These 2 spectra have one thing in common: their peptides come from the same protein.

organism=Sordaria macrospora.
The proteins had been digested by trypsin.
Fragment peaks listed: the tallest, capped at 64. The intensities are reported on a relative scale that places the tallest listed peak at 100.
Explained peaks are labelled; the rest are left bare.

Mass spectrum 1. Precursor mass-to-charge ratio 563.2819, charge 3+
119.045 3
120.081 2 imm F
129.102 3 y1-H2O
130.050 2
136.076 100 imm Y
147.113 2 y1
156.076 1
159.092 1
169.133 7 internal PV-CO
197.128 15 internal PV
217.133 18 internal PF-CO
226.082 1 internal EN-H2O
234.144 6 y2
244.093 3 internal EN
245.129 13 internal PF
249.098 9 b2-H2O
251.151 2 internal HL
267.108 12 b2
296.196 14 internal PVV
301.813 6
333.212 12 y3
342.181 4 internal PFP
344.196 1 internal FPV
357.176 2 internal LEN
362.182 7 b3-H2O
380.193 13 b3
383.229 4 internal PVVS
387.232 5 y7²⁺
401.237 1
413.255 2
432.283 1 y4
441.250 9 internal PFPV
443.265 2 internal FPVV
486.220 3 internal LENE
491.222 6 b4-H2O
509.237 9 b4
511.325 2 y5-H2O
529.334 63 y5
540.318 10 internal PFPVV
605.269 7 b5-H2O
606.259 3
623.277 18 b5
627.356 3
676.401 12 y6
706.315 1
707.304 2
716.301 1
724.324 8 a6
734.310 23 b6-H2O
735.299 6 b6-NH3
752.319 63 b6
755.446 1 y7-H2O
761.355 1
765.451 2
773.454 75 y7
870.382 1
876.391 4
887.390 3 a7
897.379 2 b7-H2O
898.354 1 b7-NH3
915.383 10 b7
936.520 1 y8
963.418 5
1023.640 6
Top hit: EHLENEYPFPVVSK (99%)

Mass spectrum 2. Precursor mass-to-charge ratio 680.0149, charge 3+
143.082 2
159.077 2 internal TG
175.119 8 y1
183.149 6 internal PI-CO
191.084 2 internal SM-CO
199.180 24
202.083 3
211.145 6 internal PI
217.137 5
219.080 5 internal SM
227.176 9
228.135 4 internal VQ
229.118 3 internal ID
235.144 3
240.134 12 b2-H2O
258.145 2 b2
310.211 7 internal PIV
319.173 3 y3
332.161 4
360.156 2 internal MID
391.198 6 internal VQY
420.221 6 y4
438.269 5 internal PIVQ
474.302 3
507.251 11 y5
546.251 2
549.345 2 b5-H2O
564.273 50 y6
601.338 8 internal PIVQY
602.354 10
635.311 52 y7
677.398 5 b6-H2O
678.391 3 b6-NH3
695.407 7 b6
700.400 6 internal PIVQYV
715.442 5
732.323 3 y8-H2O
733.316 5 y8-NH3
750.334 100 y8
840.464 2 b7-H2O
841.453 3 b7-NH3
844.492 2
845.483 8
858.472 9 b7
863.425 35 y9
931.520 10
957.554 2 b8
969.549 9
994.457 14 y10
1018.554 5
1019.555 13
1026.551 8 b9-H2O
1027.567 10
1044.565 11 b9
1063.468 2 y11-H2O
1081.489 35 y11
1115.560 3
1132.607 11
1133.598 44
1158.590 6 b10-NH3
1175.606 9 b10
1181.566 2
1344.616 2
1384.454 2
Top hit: EKPIVQYVSMIDAGSTGSR (99%)
Probable co-eluting peptide: LINSSEIQSVLR/2 at m/z 679.88, with 227.176 [b2], 474.302 [y4], 715.442 [y6], 844.492 [y7], 931.520 [y8], 1018.554 [y9]

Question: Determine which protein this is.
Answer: guanosine-diphosphatase (SMACR_02571, A0A8S8ZS18).

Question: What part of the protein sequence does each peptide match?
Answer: EKPIVQYVSMIDAGSTGSR (108-126), EHLENEYPFPVVSK (220-233).

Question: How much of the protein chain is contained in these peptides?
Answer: covered=33; length=554 residues; coverage=6%